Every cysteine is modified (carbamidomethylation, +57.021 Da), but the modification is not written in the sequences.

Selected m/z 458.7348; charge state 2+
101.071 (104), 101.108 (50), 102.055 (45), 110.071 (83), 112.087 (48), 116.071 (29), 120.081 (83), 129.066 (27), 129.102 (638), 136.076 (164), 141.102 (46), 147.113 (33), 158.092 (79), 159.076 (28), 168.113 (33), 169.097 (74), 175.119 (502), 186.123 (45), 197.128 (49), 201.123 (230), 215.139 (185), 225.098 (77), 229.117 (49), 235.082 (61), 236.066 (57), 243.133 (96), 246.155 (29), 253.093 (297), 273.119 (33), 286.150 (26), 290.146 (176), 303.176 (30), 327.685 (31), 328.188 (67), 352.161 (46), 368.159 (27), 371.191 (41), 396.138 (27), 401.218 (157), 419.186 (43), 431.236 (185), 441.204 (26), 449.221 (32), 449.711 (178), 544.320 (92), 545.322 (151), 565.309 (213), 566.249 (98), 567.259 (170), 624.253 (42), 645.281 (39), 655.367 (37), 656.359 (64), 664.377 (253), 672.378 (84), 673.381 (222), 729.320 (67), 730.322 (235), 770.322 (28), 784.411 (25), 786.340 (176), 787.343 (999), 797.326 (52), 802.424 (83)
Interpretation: N[Deamidated]HVNLYR
Match probability: 0.98
Modifications: deamidation on N1
Chemical formula: C40H61N13O12
Calculated monoisotopic mass: 915.4563 Da
Intensity explained: 30%
Bond coverage: 5 of 6
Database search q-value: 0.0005
Protein: Phospholipid-transporting ATPase IA (Atp8a1, P70704)
Protein's organism: Mus musculus
Peak annotations: {"175.119": "y1", "253.093": "b2", "664.377": "y5", "565.309": "y4", "290.146": "b5^2", "136.076": "imm(Y)", "401.218": "y6^2", "110.071": "imm(H)", "158.092": "y1-NH3", "225.098": "a2", "235.082": "b2-H2O", "236.066": "b2-NH3", "112.087": "imm(R-NH3)", "352.161": "b3", "784.411": "y6-NH3"}

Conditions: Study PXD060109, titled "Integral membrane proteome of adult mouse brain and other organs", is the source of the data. The material is from Mus musculus. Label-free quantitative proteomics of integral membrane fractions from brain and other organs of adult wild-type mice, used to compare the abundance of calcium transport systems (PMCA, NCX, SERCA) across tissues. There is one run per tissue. Experimental condition: genotype: wild type; material: forebrain; extract: integral membrane fraction (carbonate-extracted); time: adult. The sample was digested using trypsin.